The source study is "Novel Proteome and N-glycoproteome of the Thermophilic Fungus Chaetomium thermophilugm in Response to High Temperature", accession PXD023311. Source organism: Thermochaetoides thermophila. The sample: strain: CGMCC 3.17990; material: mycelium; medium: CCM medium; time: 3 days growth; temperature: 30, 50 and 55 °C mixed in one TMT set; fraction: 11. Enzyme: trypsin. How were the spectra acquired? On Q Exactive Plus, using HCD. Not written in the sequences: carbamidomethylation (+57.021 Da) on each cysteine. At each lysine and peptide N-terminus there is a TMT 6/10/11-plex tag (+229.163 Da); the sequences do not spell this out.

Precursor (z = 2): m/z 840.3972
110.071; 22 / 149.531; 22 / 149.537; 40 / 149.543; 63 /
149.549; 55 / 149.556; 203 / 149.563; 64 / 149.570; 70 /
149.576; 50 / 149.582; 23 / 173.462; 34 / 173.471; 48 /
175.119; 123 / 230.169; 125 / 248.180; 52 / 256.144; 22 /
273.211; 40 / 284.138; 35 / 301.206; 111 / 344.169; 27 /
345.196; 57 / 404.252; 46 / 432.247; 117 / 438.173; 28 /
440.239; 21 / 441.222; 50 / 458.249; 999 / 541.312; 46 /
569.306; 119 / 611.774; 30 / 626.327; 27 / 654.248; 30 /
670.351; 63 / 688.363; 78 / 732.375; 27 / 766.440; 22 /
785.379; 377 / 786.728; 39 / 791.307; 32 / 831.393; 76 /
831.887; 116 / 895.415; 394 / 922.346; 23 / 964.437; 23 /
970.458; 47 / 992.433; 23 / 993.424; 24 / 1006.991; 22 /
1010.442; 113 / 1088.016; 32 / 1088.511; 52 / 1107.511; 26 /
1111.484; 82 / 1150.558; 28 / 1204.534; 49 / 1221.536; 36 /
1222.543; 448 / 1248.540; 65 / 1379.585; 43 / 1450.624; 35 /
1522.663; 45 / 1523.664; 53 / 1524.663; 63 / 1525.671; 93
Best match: AMHTN[Deamidated]GQHDPWR
ID confidence: 0.99
Precursor mass error: -2.3 ppm
Explained intensity: 71%
Bonds covered: 9 of 11
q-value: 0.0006
Organism: Chaetomium thermophilum
Stretches of unproven order: G6-Q7, P10-W11
Assignments:
mz,ion
458.249,y3
1222.543,b9
895.415,y7
785.379,b5
230.169,whole tag
175.119,y1
569.306,b3
432.247,b2
831.887,precursor-NH3++
1010.442,y8
301.206,b1
1111.484,y9
831.393,precursor-H2O++
1248.540,y10
670.351,b4
441.222,y3-NH3
1204.534,b9-H2O
970.458,b7
541.312,a3
404.252,a2
1379.585,y11
273.211,a1
284.138,internal-PW
611.774,b9++
438.173,internal-N[Deamidated]GQH
344.169,y2-NH3
1107.511,b8
992.433,y8-H2O
110.071,H immonium
256.144,internal-PW-CO
440.239,y3-H2O